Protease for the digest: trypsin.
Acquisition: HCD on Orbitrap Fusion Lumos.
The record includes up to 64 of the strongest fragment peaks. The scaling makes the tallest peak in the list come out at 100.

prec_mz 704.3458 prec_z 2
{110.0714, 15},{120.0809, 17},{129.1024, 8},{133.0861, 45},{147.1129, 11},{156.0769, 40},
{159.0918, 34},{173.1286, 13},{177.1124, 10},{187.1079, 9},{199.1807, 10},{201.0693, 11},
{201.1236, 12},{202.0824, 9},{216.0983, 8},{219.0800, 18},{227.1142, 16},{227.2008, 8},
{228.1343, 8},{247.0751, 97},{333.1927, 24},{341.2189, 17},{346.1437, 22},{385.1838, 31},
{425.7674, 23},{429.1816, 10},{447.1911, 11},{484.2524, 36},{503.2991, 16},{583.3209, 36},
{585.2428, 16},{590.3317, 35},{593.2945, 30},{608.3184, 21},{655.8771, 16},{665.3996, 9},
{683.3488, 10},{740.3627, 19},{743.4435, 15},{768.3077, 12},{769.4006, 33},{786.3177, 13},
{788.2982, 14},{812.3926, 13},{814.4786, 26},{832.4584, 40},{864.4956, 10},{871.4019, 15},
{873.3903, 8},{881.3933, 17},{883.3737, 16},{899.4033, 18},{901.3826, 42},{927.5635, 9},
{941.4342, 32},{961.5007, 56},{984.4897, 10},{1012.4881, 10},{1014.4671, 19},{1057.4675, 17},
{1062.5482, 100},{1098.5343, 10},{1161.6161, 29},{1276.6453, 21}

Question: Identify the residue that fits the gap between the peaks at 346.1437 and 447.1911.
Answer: The step is 101.0474; threonine (T) has residue mass 101.0477 and matches it.

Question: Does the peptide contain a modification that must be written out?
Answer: Modifications to report: none.

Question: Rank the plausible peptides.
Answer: MDVTEEISGLWK
Confidence: firm

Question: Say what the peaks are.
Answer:
147.1129	y1
333.1927	y2
503.2991	y4
590.3317	y5
832.4584	y7
961.5007	y8
1062.5482	y9
1161.6161	y10
1276.6453	y11
247.0751	b2
346.1437	b3
447.1911	b4
129.1024	y1-H2O
429.1816	b4-H2O
219.0800	a2
159.0918	imm. W

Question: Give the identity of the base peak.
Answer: The ion y9 accounts for m/z 1062.5482: the last 9 residues (TEEISGLWK), charge 1+.